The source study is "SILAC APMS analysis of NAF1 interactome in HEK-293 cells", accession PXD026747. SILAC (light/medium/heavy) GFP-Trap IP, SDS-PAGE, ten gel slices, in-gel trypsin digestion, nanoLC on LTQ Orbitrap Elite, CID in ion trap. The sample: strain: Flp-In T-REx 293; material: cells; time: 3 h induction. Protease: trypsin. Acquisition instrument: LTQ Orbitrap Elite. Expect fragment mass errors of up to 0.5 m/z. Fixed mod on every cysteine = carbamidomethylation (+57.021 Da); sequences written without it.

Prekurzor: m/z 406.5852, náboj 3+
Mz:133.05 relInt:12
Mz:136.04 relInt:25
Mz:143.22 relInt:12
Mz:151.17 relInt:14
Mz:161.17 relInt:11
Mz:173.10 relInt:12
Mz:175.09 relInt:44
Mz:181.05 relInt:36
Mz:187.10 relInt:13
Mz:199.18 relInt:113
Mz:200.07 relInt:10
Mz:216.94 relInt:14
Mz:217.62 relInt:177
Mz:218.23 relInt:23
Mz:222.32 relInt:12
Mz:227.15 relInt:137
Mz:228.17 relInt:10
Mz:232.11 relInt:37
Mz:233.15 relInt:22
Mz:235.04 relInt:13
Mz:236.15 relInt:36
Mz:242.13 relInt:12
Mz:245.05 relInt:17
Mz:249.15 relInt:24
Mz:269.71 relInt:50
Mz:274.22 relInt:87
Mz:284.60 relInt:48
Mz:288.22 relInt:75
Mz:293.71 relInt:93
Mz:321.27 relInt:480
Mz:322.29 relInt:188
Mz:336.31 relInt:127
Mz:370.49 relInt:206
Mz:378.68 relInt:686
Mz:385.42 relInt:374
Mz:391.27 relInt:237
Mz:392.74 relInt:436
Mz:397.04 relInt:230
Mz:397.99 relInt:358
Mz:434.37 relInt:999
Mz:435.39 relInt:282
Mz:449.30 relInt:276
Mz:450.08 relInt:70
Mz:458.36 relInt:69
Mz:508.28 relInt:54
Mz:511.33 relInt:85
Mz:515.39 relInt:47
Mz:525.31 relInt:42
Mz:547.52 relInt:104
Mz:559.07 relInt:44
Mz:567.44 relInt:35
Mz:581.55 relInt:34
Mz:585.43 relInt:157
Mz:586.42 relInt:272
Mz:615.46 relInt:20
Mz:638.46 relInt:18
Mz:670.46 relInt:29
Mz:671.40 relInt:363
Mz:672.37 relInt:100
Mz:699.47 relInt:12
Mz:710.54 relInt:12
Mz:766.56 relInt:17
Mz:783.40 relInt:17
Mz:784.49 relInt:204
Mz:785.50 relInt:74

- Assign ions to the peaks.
  321.27 (y3 +GLK[+4.0251]); 434.37 (y4 +L); 547.52 (y5 +I); 274.22 (y5++); 710.54 (y6 +Y); 508.28 (b4); 671.40 (b5 +Y); 336.31 (b5++); 784.49 (b6 +I); 392.74 (b6++); 449.30 (b7++ +L); 136.04 (immonium Y); 435.39 (y4 isotope); 672.37 (b5 isotope); 785.50 (b6 isotope)

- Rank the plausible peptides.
  M[+15.9949]K[+4.0251]LDYILGLK[+4.0251]
P(correct): 0.99
Also possible: none found

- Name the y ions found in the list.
  y3, y4, y5 and y6.

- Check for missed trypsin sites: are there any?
  Missed cleavages: none.

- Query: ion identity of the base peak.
  It is y4 at m/z 434.37: the last 4 residues (LGLK), charge 1+.

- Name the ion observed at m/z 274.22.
  m/z: 274.22 | Ion: y5++ | Description: the last 5 residues (ILGLK), charge 2+